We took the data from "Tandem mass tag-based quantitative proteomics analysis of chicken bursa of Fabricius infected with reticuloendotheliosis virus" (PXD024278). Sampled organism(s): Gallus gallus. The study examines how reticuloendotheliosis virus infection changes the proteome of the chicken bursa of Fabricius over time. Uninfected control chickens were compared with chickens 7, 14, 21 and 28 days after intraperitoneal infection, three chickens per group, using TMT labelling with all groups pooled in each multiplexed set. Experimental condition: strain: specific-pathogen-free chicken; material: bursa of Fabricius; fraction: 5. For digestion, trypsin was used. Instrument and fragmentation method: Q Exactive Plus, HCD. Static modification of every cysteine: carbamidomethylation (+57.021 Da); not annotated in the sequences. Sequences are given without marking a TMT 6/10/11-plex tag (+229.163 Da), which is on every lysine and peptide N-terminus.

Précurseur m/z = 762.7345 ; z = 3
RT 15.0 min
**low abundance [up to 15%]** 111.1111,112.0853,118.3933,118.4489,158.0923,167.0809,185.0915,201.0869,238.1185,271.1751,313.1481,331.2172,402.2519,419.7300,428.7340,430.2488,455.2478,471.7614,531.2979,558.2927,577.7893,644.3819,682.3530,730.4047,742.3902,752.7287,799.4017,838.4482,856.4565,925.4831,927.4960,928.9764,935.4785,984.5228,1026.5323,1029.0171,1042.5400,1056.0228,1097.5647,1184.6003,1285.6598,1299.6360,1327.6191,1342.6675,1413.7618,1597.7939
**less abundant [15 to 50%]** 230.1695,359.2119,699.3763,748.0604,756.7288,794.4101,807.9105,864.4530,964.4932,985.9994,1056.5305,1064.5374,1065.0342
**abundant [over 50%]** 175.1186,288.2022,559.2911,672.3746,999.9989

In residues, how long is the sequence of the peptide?
Residues: 20.

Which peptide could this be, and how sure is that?
EAELPSAGTSATSRPGQEIR (firm, 99%)

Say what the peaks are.
288.20 y(2)
672.37 b(4)
559.29 b(3)
175.12 y(1)
1000.00 b(18)²⁺
699.38 y(6)
807.91 y(16)²⁺
359.21 b(1)
964.49 y(19)²⁺
230.17 cleaved tag
864.45 y(17)²⁺
756.73 parent-H2O³⁺
1056.53 b(19)²⁺
794.41 b(14)²⁺
331.22 a(1)
430.25 b(2)
1026.53 y(9)-NH3
856.46 b(6)
925.48 y(8)-NH3
1184.60 y(11)-NH3
928.98 y(18)²⁺
531.30 a(3)
838.45 b(6)-H2O
927.50 b(7)
984.52 b(8)
1097.56 y(10)-NH3
1342.67 y(13)-NH3
799.40 y(16)-NH3²⁺
644.38 a(4)
167.08 int PS-H2O
1597.79 y(16)-NH3
158.09 y(1)-NH3
935.48 b(17)²⁺
112.09 imm. R-NH3
402.25 a(2)
185.09 int PS
271.18 y(2)-NH3
419.73 y(7)-NH3²⁺
682.35 y(6)-NH3
201.09 int AE
313.15 int PSAG
471.76 y(8)²⁺

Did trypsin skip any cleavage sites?
No missed cleavages.